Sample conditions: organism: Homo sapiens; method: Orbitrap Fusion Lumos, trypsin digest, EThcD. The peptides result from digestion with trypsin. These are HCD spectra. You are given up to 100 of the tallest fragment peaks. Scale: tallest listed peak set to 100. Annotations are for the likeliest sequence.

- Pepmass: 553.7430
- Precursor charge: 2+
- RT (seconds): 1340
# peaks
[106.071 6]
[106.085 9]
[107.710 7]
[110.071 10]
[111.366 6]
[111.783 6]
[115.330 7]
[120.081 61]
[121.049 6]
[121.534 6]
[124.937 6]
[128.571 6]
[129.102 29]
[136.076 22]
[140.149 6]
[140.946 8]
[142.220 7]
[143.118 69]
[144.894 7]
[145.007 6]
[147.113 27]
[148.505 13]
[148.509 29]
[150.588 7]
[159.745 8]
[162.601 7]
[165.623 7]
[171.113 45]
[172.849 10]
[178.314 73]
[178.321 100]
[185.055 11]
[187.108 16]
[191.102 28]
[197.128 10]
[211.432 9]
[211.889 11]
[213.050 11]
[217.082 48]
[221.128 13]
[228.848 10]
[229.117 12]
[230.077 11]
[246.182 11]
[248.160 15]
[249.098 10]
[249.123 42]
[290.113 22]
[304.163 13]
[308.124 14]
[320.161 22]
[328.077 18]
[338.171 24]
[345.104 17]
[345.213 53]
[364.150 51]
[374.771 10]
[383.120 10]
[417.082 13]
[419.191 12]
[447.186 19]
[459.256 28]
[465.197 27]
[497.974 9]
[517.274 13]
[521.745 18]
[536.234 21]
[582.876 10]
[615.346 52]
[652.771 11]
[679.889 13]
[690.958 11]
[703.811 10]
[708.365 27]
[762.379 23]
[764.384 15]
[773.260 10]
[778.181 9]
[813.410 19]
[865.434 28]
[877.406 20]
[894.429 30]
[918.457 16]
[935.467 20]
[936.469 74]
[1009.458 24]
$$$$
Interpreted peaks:
y1: 147.11
y2: 248.16
y3: 345.21
y4: 459.26
y6: 615.35
y7: 762.38
y8: 877.41
b2: 230.08
b3: 345.10
y1-H2O: 129.10
y8-CH4SO: 813.41
b2-NH3: 213.05
b3-NH3: 328.08
precursor-CH4SO++: 521.75
Peptide call: DNDM[Oxidation]GVNPTK
Reliability: 0.99
Other possibilities: -
Modified residues: oxidation on M4
Matched intensity: 20%